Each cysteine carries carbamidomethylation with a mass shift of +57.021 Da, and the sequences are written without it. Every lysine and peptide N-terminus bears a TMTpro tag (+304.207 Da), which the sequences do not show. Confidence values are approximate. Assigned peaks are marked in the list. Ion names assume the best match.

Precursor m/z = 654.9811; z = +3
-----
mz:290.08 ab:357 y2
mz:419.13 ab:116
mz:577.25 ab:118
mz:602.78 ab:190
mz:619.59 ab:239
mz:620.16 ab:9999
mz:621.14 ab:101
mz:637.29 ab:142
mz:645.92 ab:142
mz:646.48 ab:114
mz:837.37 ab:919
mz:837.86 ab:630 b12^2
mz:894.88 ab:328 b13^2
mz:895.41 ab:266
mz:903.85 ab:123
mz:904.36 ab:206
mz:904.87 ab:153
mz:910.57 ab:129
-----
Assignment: GVYACGVDEFRDDR (tentative, 60%); alternatively other (tentative, 40%)
Observed mass: 1961.921 Da

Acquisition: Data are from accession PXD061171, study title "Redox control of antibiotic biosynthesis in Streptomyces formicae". Taxonomy: Streptomyces formicae. Proteins were subjected to digestion with trypsin. Acquisition details: instrument Orbitrap Eclipse, fragmentation CID. Fragment masses are of low resolution, good to about 0.5 m/z.